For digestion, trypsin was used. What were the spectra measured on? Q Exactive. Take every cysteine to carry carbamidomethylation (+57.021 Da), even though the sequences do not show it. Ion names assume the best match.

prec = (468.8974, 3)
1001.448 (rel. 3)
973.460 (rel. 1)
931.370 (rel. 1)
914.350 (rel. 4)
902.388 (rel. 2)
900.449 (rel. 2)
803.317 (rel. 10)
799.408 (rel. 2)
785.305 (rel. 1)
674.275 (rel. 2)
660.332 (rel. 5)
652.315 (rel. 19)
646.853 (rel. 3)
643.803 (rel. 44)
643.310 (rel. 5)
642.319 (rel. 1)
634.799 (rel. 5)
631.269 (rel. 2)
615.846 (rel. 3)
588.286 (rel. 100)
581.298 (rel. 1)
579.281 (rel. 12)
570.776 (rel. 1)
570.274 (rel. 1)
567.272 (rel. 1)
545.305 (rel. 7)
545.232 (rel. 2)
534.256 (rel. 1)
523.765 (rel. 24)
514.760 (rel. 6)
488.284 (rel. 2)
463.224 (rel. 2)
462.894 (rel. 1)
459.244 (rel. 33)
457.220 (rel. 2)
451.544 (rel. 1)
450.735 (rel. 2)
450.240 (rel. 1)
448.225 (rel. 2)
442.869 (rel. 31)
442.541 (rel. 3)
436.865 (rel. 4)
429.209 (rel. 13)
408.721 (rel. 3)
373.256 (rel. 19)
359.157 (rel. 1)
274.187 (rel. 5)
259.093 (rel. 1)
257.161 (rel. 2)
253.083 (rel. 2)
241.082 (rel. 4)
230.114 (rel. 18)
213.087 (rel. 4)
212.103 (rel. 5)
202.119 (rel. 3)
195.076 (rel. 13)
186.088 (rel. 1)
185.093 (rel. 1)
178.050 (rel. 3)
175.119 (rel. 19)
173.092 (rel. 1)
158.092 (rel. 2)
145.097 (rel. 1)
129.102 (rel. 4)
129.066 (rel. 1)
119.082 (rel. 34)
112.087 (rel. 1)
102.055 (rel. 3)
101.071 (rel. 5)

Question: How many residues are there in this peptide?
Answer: 12 residues.

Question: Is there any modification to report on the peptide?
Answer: Modifications to report: none.

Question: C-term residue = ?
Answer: Arginine, symbol R.

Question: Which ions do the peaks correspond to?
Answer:
m/z 175.119: y1
m/z 274.187: y2
m/z 373.256: y3
m/z 488.284: y4
m/z 545.305: y5
m/z 660.332: y6
m/z 408.721: y7^2
m/z 459.244: y8^2
m/z 523.765: y9^2
m/z 588.286: y10^2
m/z 652.315: y11^2
m/z 230.114: b2
m/z 359.157: b3
m/z 158.092: y1-NH3
m/z 257.161: y2-NH3
m/z 642.319: y6-H2O
m/z 643.310: y6-NH3
m/z 799.408: y7-NH3
m/z 900.449: y8-NH3
m/z 450.240: y8-H2O^2
m/z 450.735: y8-NH3^2
m/z 514.760: y9-H2O^2
m/z 579.281: y10-H2O^2
m/z 643.803: y11-NH3^2
m/z 212.103: b2-H2O
m/z 213.087: b2-NH3
m/z 202.119: a2
m/z 462.894: precursor-H2O^3
m/z 463.224: precursor-NH3^3
m/z 241.082: int. EE-H2O
m/z 259.093: int. EE
m/z 101.071: immonium Q
m/z 102.055: immonium E
m/z 112.087: immonium R-NH3

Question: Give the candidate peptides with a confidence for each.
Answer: TQEETRDGDVVR
Match confidence: 0.99

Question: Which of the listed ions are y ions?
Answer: y1, y2, y3, y4, y5, y6, y7, y8, y9, y10 and y11.

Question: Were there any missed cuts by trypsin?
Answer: 1 (after R6).

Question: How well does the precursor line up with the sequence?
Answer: The mass error is +4.5 ppm, as the calculated m/z is 468.8953.